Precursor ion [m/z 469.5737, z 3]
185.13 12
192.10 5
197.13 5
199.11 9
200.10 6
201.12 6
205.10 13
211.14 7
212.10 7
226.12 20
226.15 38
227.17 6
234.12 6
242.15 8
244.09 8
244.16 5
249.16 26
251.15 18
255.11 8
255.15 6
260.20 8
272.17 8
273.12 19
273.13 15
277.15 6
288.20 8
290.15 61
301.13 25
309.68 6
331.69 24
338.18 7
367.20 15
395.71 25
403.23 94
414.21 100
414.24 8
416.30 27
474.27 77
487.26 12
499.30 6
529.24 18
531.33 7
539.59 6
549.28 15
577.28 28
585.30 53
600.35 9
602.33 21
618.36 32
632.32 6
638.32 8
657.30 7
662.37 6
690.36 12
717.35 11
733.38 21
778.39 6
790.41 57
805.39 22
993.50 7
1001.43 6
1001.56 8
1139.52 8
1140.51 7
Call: YLHYIDQALDR
Assignment confidence: 99%
Calculated mass: 1405.6990 Da; Mass error: +0.2 ppm; Share of listed intensity explained: 57%; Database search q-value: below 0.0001; Protein: DnaK suppressor protein, putative (CT0312, Q8KFL4); Protein's organism: Chlorobaculum tepidum; Observed mass: 1405.699 Da
Fragment annotation:
290.15 y2
403.23 y3
474.27 y4
602.33 y5
717.35 y6
993.50 y8
277.15 b2
414.21 b3
577.28 b4
690.36 b5
805.39 b6
273.12 y2-NH3
585.30 y5-NH3
249.16 a2
549.28 a4
662.37 a5
185.13 internal AL
200.10 internal QA
244.09 internal DQ
251.15 internal LH
273.13 internal HY-CO
301.13 internal HY
529.24 internal HYID

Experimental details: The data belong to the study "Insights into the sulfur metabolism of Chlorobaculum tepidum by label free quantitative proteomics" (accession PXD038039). Source species: Chlorobaculum tepidum TLS. Sample details: material: whole cell lysate; time: 40 hours post incubation. Peptides were generated by digestion with trypsin. Tandem mass spectra were obtained by HCD.